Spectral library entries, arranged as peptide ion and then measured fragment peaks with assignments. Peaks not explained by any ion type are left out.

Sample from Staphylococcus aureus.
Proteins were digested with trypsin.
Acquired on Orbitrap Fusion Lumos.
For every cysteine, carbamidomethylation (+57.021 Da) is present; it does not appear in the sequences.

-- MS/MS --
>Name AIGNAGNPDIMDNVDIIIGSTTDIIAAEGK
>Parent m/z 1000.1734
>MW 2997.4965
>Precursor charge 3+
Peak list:
185.128, Intensität 3 "b2"
204.134, Intensität 9 "y2"
230.077, Intensität 4 "DN internal"
315.165, Intensität 5 "y3-H2O"
329.145, Intensität 6 "DNV internal"
333.177, Intensität 6 "y3"
342.203, Intensität 3 "DII internal"
404.214, Intensität 13 "y4"
427.231, Intensität 5 "b5"
444.173, Intensität 10 "DNVD internal"
475.251, Intensität 23 "y5"
572.239, Intensität 5 "PDIMD internal"
581.268, Intensität 21 "b7-NH3"
588.336, Intensität 18 "y6"
598.296, Intensität 16 "b7"
686.282, Intensität 6 "PDIMDN internal"
701.418, Intensität 8 "y7"
810.375, Intensität 12 "b9"
816.446, Intensität 11 "y8"
906.432, Intensität 13 "b10-NH3"
917.493, Intensität 20 "y9"
923.458, Intensität 29 "b10"
1018.541, Intensität 13 "y10"
1037.476, Intensität 8 "b11-NH3"
1054.497, Intensität 19 "b11"
1105.572, Intensität 32 "y11"
1144.584, Intensität 9 "y12-H2O"
1162.595, Intensität 100 "y12"
1169.525, Intensität 18 "b12"
1257.657, Intensität 4 "y13-H2O"
1275.680, Intensität 56 "y13"
1283.570, Intensität 21 "b13"
1382.644, Intensität 24 "b14"
1388.758, Intensität 17 "y14"
1479.645, Intensität 4 "b15-H2O"
1480.648, Intensität 14 "b15-NH3"
1497.664, Intensität 84 "b15"
1593.718, Intensität 7 "b16-NH3"
1610.737, Intensität 12 "b16"
Match confidence: 99%

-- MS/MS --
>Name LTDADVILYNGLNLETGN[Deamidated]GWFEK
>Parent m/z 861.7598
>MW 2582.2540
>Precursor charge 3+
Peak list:
120.080, Intensität 13 "Imm-F"
129.102, Intensität 11 "y1-H2O"
136.075, Intensität 25 "Imm-Y"
147.112, Intensität 11 "y1"
171.113, Intensität 8 "GL internal"
185.164, Intensität 14 "VI-CO internal"
187.144, Intensität 10 "a2"
200.138, Intensität 8 "LN-CO internal"
213.159, Intensität 11 "VI internal"
215.139, Intensität 12 "b2"
217.082, Intensität 8 "TD internal"
228.134, Intensität 12 "LN internal"
258.146, Intensität 9 "y2-H2O"
278.112, Intensität 7 "YN internal"
285.155, Intensität 13 "NGL internal"
286.140, Intensität 11 "ADV internal"
302.097, Intensität 10 "DAD internal"
330.165, Intensität 6 "b3"
401.164, Intensität 9 "DADV internal"
403.145, Intensität 16 "TDAD internal"
423.224, Intensität 28 "y3"
516.230, Intensität 13 "b5"
587.306, Intensität 9 "a6"
597.282, Intensität 13 "b6-H2O"
609.301, Intensität 9 "y4"
615.299, Intensität 47 "b6"
666.326, Intensität 47 "y5"
728.384, Intensität 25 "b7"
781.348, Intensität 10 "y6"
838.373, Intensität 50 "y7"
939.422, Intensität 98 "y8"
1050.452, Intensität 32 "y9-H2O"
1068.465, Intensität 100 "y9"
1163.531, Intensität 7 "y10-H2O"
1175.587, Intensität 13 "b11"
1181.556, Intensität 40 "y10"
1278.567, Intensität 13 "y11-NH3"
1295.590, Intensität 50 "y11"
1579.739, Intensität 8 "y14"
Match confidence: 99%

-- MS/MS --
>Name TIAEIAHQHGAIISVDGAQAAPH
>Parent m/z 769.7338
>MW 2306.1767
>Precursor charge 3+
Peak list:
110.071, Intensität 6 "Imm-H"
156.077, Intensität 19 "y1"
187.144, Intensität 75 "a2"
215.139, Intensität 19 "b2"
235.118, Intensität 19 "y2-H2O"
253.129, Intensität 55 "y2"
286.177, Intensität 7 "b3"
395.204, Intensität 10 "y4"
415.218, Intensität 9 "b4"
529.772, Intensität 27 "b10 2+"
621.832, Intensität 20 "b12 2+"
651.324, Intensität 12 "y7"
713.384, Intensität 14 "b14-NH3 2+"
766.347, Intensität 26 "y8"
952.450, Intensität 19 "y10"
1047.516, Intensität 14 "y11-H2O"
1129.576, Intensität 100 "b11"
1242.668, Intensität 16 "b12"
Match confidence: 99%

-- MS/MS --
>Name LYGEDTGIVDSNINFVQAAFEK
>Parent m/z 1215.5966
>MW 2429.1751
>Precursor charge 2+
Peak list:
120.081, Intensität 14 "Imm-F"
136.076, Intensität 26 "Imm-Y"
187.070, Intensität 21 "GE internal"
249.160, Intensität 31 "a2"
258.145, Intensität 24 "y2-H2O"
272.161, Intensität 21 "TGI internal"
277.153, Intensität 17 "b2"
423.225, Intensität 32 "y3"
465.163, Intensität 30 "YGED internal"
494.259, Intensität 32 "y4"
565.298, Intensität 59 "y5"
676.333, Intensität 26 "y6-NH3"
693.357, Intensität 62 "y6"
718.301, Intensität 28 "b7-H2O"
792.420, Intensität 27 "y7"
939.485, Intensität 51 "y8"
1053.530, Intensität 58 "y9"
1367.677, Intensität 36 "y12"
1482.728, Intensität 73 "y13"
1581.790, Intensität 100 "y14"
Match confidence: 99%